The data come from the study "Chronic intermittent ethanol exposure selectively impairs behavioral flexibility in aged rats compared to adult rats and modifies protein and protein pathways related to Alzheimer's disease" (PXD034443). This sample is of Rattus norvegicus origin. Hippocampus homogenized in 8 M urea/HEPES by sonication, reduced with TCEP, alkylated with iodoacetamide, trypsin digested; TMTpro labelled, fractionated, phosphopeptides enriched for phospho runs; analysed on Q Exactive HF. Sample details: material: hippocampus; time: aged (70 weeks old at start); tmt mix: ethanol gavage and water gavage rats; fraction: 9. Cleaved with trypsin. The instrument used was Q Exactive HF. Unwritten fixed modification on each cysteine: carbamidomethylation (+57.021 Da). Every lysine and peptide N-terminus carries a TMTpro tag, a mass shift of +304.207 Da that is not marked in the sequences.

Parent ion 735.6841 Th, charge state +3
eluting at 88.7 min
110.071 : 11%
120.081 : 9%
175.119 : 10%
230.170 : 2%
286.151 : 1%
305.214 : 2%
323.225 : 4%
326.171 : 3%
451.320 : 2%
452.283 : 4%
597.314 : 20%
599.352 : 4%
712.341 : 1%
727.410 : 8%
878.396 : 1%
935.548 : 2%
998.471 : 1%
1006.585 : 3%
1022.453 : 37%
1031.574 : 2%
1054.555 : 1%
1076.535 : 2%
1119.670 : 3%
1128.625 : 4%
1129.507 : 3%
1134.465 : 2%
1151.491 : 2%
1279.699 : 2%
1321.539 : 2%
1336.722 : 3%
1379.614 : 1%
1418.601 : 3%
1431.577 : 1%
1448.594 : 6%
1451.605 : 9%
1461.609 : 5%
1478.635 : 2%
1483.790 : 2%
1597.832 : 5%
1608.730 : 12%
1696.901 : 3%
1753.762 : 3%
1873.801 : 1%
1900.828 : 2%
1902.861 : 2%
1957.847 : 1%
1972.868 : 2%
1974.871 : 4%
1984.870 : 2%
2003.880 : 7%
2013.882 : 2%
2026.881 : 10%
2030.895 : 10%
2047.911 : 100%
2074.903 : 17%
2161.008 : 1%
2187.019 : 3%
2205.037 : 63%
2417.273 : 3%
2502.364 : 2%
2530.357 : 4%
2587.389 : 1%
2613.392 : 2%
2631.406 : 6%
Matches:
#1 FFQPTEMASQDFFQR plus a sodium ion in place of a proton (+21.982 Da), site not determined (high)
Protein: AP-2 complex subunit alpha-2 (Ap2a2, P18484)
Residues: 825-839
Observed mass: 2204.030 Da
Peak identities:
ion	m/z
precursor	2205.037
y4	597.314
b11	1608.730
y1	175.119
immonium F	120.081
b3	727.410
y12-NH3	1461.609
b1	452.283
b2	599.352
y9	1129.507
y14	1753.762
b14-NH3	2013.882
b13	1902.861
y12	1478.635
tag ion	305.214
b6	1076.535
y2-NH3	286.151
y5	712.341
y8	998.471